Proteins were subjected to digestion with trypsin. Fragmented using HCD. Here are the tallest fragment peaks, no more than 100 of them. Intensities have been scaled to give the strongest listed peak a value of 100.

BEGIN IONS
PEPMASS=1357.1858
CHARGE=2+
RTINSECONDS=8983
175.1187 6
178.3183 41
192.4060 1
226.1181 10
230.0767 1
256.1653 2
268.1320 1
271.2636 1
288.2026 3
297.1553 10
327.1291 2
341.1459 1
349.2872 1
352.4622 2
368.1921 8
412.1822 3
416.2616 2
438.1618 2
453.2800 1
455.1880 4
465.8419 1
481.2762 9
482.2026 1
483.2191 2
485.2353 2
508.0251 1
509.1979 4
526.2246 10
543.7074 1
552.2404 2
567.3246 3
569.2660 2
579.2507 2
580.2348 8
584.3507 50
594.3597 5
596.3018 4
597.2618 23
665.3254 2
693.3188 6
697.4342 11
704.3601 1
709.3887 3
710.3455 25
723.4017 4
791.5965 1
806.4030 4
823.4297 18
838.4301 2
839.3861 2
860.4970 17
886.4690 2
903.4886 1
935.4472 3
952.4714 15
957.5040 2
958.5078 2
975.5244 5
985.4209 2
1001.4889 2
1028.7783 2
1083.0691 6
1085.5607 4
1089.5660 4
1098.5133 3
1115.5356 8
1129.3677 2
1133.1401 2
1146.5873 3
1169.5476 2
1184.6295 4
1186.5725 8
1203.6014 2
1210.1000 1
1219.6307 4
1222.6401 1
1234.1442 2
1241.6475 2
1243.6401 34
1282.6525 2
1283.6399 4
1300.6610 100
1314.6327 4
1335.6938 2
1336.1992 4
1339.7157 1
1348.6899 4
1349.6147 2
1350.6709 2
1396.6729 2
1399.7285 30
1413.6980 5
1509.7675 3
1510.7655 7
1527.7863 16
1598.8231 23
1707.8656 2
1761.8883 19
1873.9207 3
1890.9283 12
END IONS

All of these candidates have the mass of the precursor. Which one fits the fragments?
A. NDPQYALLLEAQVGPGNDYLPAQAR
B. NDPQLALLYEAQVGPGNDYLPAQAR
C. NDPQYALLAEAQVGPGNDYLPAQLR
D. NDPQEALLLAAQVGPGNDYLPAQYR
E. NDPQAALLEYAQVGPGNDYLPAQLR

Answer: E, NDPQAALLEYAQVGPGNDYLPAQLR. The b and y ions that match come to 4 for A, 4 for B, 21 for C, 4 for D and 28 for E.

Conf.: 99%
Fragment annotation:
| m/z | ion |
|---|---|
| 175.1187 | y(1) |
| 226.1181 | int PQ |
| 230.0767 | b(2) |
| 256.1653 | int AAL |
| 288.2026 | y(2) |
| 297.1553 | int PQA |
| 327.1291 | b(3) |
| 341.1459 | int DPQ |
| 368.1921 | int PQAA |
| 412.1822 | int DPQA |
| 416.2616 | y(3) |
| 438.1618 | b(4)-17 |
| 455.1880 | b(4) |
| 481.2762 | int PQAAL |
| 509.1979 | b(5)-17 |
| 526.2246 | b(5) |
| 567.3246 | y(5)-17 |
| 569.2660 | a(6) |
| 579.2507 | b(6)-18 |
| 580.2348 | b(6)-17 |
| 584.3507 | y(5) |
| 594.3597 | int PQAALL |
| 597.2618 | b(6) |
| 693.3188 | b(7)-17 |
| 697.4342 | y(6) |
| 710.3455 | b(7) |
| 806.4030 | b(8)-17 |
| 823.4297 | b(8) |
| 860.4970 | y(7) |
| 935.4472 | b(9)-17 |
| 952.4714 | b(9) |
| 975.5244 | y(8) |
| 1085.5607 | y(20)-18^2 |
| 1089.5660 | y(9) |
| 1098.5133 | b(10)-17 |
| 1115.5356 | b(10) |
| 1146.5873 | y(10) |
| 1169.5476 | b(11)-17 |
| 1186.5725 | b(11) |
| 1243.6401 | y(11) |
| 1282.6525 | y(12)-18 |
| 1283.6399 | y(12)-17 |
| 1300.6610 | y(12) |
| 1314.6327 | b(12) |
| 1396.6729 | b(13)-17 |
| 1399.7285 | y(13) |
| 1413.6980 | b(13) |
| 1509.7675 | y(14)-18 |
| 1510.7655 | y(14)-17 |
| 1527.7863 | y(14) |
| 1598.8231 | y(15) |
| 1761.8883 | y(16) |
| 1873.9207 | y(17)-17 |
| 1890.9283 | y(17) |